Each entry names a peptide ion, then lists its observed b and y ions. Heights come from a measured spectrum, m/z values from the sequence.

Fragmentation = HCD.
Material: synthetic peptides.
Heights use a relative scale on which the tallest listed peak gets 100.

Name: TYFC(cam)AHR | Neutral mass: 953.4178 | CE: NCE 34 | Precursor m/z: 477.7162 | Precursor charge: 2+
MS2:
175.119 <54.74> <y1>
265.118 <16.64> <b2>
272.126 <9.41> <y4^2>
312.178 <25.63> <y2>
345.661 <11.24> <y5^2>
383.215 <18.14> <y3>
412.187 <15.56> <b3>
427.192 <14.82> <y6^2>
543.246 <35.21> <y4>
690.314 <100.00> <y5>

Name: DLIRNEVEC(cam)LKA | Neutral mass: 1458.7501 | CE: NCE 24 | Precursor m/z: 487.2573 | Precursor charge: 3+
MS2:
218.150 <4.70> <y2>
229.118 <20.51> <b2>
246.136 <0.93> <y4^2>
249.655 <0.67> <b4^2>
310.657 <2.04> <y5^2>
331.234 <2.54> <y3>
342.202 <1.43> <b3>
360.191 <1.89> <y6^2>
371.198 <13.44> <b6^2>
420.732 <3.21> <b7^2>
491.265 <9.37> <y4>
498.303 <1.19> <b4>
559.785 <16.42> <y9^2>
565.269 <0.79> <b9^2>
612.346 <3.22> <b5>
616.327 <100.00> <y10^2>
620.307 <41.24> <y5>
621.811 <0.85> <b10^2>
672.869 <0.95> <y11^2>
719.376 <6.56> <y6>
741.389 <22.51> <b6>
840.457 <3.26> <b7>
848.418 <0.63> <y7>
969.500 <0.79> <b8>
1242.615 <0.61> <b10>

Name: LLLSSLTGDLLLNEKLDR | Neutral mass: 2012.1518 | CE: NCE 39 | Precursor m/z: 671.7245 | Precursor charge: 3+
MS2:
175.119 <61.82> <y1>
227.175 <100.00> <b2>
290.146 <13.96> <y2>
340.259 <4.94> <b3>
403.230 <12.10> <y3>
444.251 <6.84> <y7^2>
500.793 <8.36> <y8^2>
531.325 <18.09> <y4>
557.335 <8.94> <y9^2>
643.359 <13.89> <y11^2>
660.367 <9.27> <y5>
693.883 <19.46> <y12^2>
774.410 <40.77> <y6>
837.457 <7.15> <y15^2>
887.495 <56.74> <y7>
1000.579 <31.37> <y8>
1113.663 <15.41> <y9>
1228.690 <9.05> <y10>
1285.711 <29.20> <y11>
1386.759 <28.08> <y12>

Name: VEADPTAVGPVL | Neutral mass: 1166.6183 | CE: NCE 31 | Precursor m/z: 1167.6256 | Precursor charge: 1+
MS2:
229.118 <11.18> <b2>
300.155 <5.20> <b3>
328.223 <21.30> <y3>
385.245 <23.11> <y4>
415.182 <25.39> <b4>
484.313 <11.87> <y5>
512.235 <3.61> <b5>
613.283 <13.55> <b6>
684.320 <100.00> <b7>
753.451 <21.91> <y8>
783.388 <75.39> <b8>
840.410 <23.13> <b9>
937.463 <2.59> <b10>
1036.531 <3.57> <b11>